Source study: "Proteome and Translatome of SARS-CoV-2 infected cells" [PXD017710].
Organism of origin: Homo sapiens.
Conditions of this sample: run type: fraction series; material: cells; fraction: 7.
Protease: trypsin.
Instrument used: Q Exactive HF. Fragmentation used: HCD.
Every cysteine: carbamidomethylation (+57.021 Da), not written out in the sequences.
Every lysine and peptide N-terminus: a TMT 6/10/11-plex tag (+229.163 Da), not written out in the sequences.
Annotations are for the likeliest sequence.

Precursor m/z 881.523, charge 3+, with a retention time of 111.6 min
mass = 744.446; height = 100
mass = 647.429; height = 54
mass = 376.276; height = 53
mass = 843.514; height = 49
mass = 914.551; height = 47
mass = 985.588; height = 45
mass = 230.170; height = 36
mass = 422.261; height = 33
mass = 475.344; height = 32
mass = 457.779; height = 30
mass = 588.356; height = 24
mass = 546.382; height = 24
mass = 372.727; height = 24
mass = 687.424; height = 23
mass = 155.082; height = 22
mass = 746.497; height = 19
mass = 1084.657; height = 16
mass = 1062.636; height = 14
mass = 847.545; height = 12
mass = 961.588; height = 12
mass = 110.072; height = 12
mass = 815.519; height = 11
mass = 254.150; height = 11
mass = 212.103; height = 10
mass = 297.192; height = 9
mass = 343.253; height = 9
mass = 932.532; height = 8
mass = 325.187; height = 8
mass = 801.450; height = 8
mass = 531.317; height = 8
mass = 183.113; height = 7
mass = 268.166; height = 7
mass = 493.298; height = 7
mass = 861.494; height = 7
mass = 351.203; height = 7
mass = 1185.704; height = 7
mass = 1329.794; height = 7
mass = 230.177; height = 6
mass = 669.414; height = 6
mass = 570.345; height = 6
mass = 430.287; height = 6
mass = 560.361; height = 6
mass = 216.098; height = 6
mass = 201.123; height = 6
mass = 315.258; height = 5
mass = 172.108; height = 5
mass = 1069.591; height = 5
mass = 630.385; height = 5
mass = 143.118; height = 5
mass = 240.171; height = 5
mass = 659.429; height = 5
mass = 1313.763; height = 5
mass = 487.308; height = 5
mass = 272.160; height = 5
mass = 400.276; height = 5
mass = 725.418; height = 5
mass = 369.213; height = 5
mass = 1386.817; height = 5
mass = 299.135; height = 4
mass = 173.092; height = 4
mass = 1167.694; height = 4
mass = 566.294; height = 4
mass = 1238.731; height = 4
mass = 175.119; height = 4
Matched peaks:
mz,ion
155.082,int(GP)
173.092,int(TA)
183.113,int(TV-H2O)
201.123,int(TV)
212.103,int(GPG)
216.098,int(TN)
230.170,cleaved tag
254.150,int(AVT-H2O)
268.166,int(PGL)
272.160,int(AVT)
315.258,a1+
325.187,int(GPGL)
343.253,b1+
369.213,int(PGLT)
376.276,y1+
430.287,b2+
475.344,y2+
487.308,b3+
546.382,y3+
560.361,a4+
570.345,b4-H2O+
588.356,b4+
647.429,y4+
659.429,a5+
669.414,b5-H2O+
687.424,b5+
744.446,b6+
746.497,y5+
815.519,a7+
843.514,b7+
847.545,y6+
914.551,b8+
961.588,y7+
985.588,b9+
1062.636,y8+
1084.657,b10+
1167.694,b11-H2O+
1185.704,b11+
1238.731,b12-H2O+
1313.763,b13+
1329.794,y11+
1386.817,y12+
Peptide matches:
  LSGTVGVAAVTAGPGLTNTVTAVK 99%
Elemental formula: C111[13C]8H206N28[15N]2O36 | Bond coverage: 21 of 23 | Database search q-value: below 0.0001 | Protein's organism: Homo sapiens | Neutral mass: 2641.547 Da | Order not fixed by the main ion series: P14-L16